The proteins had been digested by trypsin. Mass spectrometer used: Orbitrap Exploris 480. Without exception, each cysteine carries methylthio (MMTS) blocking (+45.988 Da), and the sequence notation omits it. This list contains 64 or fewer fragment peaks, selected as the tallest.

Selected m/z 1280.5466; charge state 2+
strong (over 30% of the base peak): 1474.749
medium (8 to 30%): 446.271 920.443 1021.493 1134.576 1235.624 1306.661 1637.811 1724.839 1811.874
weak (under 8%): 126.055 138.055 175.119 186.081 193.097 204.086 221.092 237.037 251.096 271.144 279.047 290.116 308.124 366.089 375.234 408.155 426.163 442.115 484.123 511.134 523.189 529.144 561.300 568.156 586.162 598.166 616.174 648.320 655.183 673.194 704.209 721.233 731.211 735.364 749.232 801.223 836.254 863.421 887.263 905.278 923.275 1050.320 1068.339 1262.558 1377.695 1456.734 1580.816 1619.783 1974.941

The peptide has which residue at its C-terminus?
R = arginine.

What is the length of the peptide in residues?
It contains 24 residues.

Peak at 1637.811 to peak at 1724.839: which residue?
Observed 87.028, residue mass 87.032, matched to serine (S).

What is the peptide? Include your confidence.
GYSCEYSSYPAATLTGQSSDASIR
Estimated probability: 0.99

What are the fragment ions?
175.119 -> y1; 375.234 -> y3; 446.271 -> y4; 561.300 -> y5; 735.364 -> y7; 863.421 -> y8; 920.443 -> y9; 1021.493 -> y10; 1134.576 -> y11; 1235.624 -> y12; 1306.661 -> y13; 1377.695 -> y14; 1474.749 -> y15; 1637.811 -> y16; 1724.839 -> y17; 1811.874 -> y18; 1974.941 -> y19; 221.092 -> b2; 308.124 -> b3; 586.162 -> b5; 749.232 -> b6; 836.254 -> b7; 1456.734 -> y15-H2O; 1619.783 -> y16-H2O; 290.116 -> b3-H2O; 568.156 -> b5-H2O; 731.211 -> b6-H2O; 905.278 -> b8-H2O; 1068.339 -> b9-H2O; 193.097 -> a2; 721.233 -> a6; 237.037 -> int. SC; 279.047 -> int. CE; 529.144 -> int. YSCE